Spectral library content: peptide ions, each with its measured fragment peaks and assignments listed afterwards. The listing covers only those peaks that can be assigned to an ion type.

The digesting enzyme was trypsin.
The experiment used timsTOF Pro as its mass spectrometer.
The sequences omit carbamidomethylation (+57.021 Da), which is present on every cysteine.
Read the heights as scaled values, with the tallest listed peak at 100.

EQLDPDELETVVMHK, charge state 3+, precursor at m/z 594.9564
    714.394 100 y6+
    843.440 70 y7+
    415.209 56 y3+
    956.519 49 y8+
    457.154 45 int(DPDE)
    342.127 45 int(PDE)
    514.281 41 y4+
    825.422 40 y7-H2O+
    827.344 36 b7+
    1279.622 26 y11-H2O+
    649.323 26 y11++
    266.162 22 y2-H2O+
    468.202 18 b4-H2O+
    565.252 17 b5-H2O+
    613.342 13 y5+
    706.839 12 y12++
How sure: 0.99